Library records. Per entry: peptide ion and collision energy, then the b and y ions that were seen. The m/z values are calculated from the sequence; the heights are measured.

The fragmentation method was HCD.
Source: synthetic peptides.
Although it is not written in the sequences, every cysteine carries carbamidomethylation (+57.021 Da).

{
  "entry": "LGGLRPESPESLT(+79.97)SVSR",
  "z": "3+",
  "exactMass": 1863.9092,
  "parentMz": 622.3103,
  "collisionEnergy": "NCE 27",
  "peaks": [[171.113, 260, "b2"], [175.119, 170, "y1"], [228.134, 130, "b3"], [262.151, 210, "y2"], [361.219, 130, "y3"], [371.678, 120, "y6 2+"], [405.727, 80, "b8 2+"], [415.194, 80, "y7 2+"], [448.251, 350, "y4"], [454.253, 130, "b9 2+"], [497.319, 110, "b5"], [518.775, 220, "b10 2+"], [528.242, 529, "y9 2+"], [562.291, 330, "b11 2+"], [571.758, 70, "y10 2+"], [723.415, 150, "b7"], [810.447, 889, "b8"], [829.382, 400, "y7"], [847.909, 410, "y15 2+"], [876.420, 999, "y16 2+"], [1036.542, 300, "b10"], [1055.477, 100, "y9"], [1123.574, 210, "b11"]]
}

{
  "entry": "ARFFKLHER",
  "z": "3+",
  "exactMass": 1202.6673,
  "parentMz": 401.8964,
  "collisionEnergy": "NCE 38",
  "peaks": [[175.119, 799, "y1"], [221.114, 529, "y3 2+"], [228.146, 410, "b2"], [277.656, 40, "y4 2+"], [304.162, 500, "y2"], [341.703, 20, "y5 2+"], [375.214, 280, "b3"], [382.234, 80, "b6 2+"], [415.238, 20, "y6 2+"], [441.220, 999, "y3"], [450.764, 30, "b7 2+"], [515.285, 10, "b8 2+"], [522.282, 250, "b4"], [554.305, 500, "y4"], [650.377, 450, "b5"], [682.399, 90, "y5"], [829.468, 30, "y6"]]
}

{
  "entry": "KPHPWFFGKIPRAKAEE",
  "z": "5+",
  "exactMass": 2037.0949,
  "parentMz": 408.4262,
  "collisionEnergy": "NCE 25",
  "peaks": [[148.060, 442, "y1"], [182.111, 32, "b3 2+"], [226.155, 147, "b2"], [305.175, 21, "y8 3+"], [323.677, 11, "b5 2+"], [347.873, 32, "y9 3+"], [363.214, 305, "b3"], [366.880, 42, "y10 3+"], [397.211, 42, "b6 2+"], [400.717, 599, "y7 2+"], [415.903, 105, "y11 3+"], [457.259, 358, "y8 2+"], [464.926, 137, "y12 3+"], [499.256, 21, "b8 2+"], [526.952, 221, "y13 3+"], [549.817, 568, "y10 2+"], [559.303, 999, "y14 3+"], [564.328, 32, "b14 3+"], [604.990, 63, "y15 3+"], [623.351, 400, "y11 2+"], [696.885, 305, "y12 2+"], [703.373, 21, "y6"], [789.925, 95, "y13 2+"], [800.426, 147, "y7"], [913.510, 21, "y8"], [1098.627, 21, "y10"]]
}